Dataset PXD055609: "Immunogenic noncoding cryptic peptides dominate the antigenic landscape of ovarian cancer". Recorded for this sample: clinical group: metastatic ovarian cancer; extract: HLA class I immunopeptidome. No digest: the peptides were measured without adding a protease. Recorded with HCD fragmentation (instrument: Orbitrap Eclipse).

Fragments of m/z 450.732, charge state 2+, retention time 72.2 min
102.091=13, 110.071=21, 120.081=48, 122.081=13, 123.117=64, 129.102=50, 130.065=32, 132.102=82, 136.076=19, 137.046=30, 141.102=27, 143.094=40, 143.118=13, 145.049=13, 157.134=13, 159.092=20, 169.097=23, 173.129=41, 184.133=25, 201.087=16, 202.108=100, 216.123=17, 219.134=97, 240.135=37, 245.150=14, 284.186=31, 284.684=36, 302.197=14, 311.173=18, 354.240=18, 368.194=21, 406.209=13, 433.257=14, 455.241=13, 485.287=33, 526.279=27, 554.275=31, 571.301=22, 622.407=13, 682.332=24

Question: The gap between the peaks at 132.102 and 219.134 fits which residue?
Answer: Peak-to-peak difference 87.032; matches serine (S), residue mass 87.032.

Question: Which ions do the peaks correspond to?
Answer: 132.102 y1 | 219.134 y2 | 169.097 b2 | 240.135 b3 | 311.173 b4 | 368.194 b5 | 554.275 b6 | 682.332 b7 | 141.102 a2 | 526.279 a6 | 159.092 imm W

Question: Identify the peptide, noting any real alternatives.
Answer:
1. APAAGWQSL	confident, 99%

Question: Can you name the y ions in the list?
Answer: y1 and y2.